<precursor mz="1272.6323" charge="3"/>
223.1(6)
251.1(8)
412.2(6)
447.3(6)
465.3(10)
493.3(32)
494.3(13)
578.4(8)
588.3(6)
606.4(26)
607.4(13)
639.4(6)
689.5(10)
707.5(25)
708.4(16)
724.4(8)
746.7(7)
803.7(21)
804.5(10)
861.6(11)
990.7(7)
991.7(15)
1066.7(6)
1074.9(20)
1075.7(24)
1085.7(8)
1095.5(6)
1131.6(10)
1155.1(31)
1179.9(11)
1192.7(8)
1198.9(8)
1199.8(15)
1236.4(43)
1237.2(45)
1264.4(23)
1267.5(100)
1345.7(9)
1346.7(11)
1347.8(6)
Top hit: ELLHITPGGGLQEPPEPSQDDNPTQVRWPGSAHQK (probable, 90%)
Modifications: none | Mass error: +2.3 ppm | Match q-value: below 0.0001 | Taxon: Mus musculus | Observed mass: 3814.875 Da | Stretches of unproven order: E1-H4, P7-E13, P14-E16, P17-D21, P23-V26, R27-W28, P29-A32, H33-K35
Peaks accounted for:
223.1(6) (n/a)
251.1(8) (n/a)
412.2(6) (y3+)
447.3(6) (n/a)
465.3(10) (y4-H2O+ or a4+)
493.3(32) (b4+)
494.3(13) (b4+ iso1)
578.4(8) (a5+)
588.3(6) (b5-H2O+)
606.4(26) (b5+)
607.4(13) (b5+ iso1)
639.4(6) (n/a)
689.5(10) (b6-H2O+)
707.5(25) (b6+)
708.4(16) (n/a)
724.4(8) (y7+)
746.7(7) (y13++)
803.7(21) (y14++)
804.5(10) (n/a)
861.6(11) (b8+ or y23-H2O+++)
990.7(7) (n/a)
991.7(15) (n/a)
1066.7(6) (y9+)
1074.9(20) (y19++)
1075.7(24) (n/a)
1085.7(8) (n/a)
1095.5(6) (n/a)
1131.6(10) (n/a)
1155.1(31) (n/a)
1179.9(11) (n/a)
1192.7(8) (n/a)
1198.9(8) (n/a)
1199.8(15) (n/a)
1236.4(43) (y22++)
1237.2(45) (n/a)
1264.4(23) (n/a)
1267.5(100) (n/a)
1345.7(9) (b13+)
1346.7(11) (n/a)
1347.8(6) (n/a)

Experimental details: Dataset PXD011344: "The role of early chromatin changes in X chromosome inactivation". Biological source: Mus musculus. The enzyme used for digestion was trypsin. Mass spectrometer: Orbitrap Fusion. Fragmentation method: HCD. Low-resolution MS/MS; allow 0.5 m/z on fragment masses.